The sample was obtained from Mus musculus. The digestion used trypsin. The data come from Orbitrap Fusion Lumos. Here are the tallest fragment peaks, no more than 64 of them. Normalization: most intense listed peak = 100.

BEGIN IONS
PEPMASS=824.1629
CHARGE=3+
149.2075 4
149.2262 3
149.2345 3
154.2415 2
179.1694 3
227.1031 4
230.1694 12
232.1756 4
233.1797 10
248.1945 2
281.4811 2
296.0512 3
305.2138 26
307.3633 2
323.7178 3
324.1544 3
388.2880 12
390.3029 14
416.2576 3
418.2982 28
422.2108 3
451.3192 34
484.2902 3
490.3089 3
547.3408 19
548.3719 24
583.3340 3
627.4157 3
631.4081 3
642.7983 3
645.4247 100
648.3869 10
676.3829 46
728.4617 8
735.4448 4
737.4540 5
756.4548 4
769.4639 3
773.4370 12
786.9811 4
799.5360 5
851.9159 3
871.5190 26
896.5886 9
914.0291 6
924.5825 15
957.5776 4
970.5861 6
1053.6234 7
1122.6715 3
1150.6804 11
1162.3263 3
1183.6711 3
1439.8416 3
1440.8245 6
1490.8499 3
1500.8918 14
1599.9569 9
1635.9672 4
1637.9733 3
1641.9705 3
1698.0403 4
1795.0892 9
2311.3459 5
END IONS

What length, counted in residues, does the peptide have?
14 residues in total.

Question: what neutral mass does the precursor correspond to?
2469.467 Da = 3 × (m/z − 1.00728).

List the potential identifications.
[+304.2071]-IEEPPPTK[+304.2071]VPEPPK[+304.2071]
Match confidence: very high
Alternative assignments: n/a

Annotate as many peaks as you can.
internal-EP 227.1031
cleaved tag 305.2138
internal-EPP 324.1544
a1 390.3029
b1 418.2982
y1 451.3192
b2 547.3408
y2 548.3719
y3-H2O 627.4157
internal-PTK[+304.2071] 631.4081
y3 645.4247
a3 648.3869
b3 676.3829
internal-PPTK[+304.2071] 728.4617
y4-H2O 756.4548
b4 773.4370
y5 871.5190
internal-PPPTK[+304.2071]V 924.5825
y6 970.5861
b8 1500.8918
b9 1599.9569
y10 1698.0403
y11 1795.0892

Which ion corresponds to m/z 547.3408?
The signal at m/z 547.3408 corresponds to b2, namely the first 2 residues (IE), charge 1+.

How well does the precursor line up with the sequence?
Taking 824.1628 as the calculated m/z, the error equals +0.2 ppm.

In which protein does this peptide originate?
Titin (Ttn, A2ASS6), residues 10447 to 10460.

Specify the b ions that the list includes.
b1, b2, b3, b4, b8 and b9.